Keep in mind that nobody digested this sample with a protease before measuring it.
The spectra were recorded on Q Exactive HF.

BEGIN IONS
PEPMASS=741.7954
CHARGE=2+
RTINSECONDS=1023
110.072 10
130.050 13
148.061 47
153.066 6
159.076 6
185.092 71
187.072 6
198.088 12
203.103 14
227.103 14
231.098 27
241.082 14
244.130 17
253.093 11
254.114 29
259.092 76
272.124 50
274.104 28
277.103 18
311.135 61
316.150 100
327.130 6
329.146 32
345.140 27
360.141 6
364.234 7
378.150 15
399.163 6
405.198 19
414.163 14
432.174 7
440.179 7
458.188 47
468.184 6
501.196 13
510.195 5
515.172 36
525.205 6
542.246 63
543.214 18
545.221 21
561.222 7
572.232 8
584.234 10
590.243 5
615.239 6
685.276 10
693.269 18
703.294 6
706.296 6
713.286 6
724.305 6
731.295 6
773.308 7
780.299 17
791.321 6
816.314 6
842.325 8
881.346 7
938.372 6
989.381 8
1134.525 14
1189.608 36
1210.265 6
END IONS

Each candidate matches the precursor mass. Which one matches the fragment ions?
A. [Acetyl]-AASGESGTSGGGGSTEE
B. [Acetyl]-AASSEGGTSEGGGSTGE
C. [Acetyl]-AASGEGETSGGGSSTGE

A fits best.

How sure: confident
Interpreted peaks: 259.092 y2-H2O | 185.092 b2 | 311.135 b4-H2O | 272.124 b3 | 148.061 y1 | 458.188 b5 | 329.146 b4 | 254.114 b3-H2O | 274.104 internal SGE | 345.140 internal ASGE | 231.098 internal TE | 545.221 b6 | 693.269 y8 | 277.103 y2 | 780.299 y9 | 244.130 a3 | 378.150 y3 | 203.103 internal TE-CO | 130.050 y1-H2O | 685.276 b8-H2O | 584.234 b7-H2O | 440.179 b5-H2O | 881.346 y10 | 187.072 internal GE | 703.294 b8 | 159.076 internal AS | 360.141 y3-H2O | 938.372 y11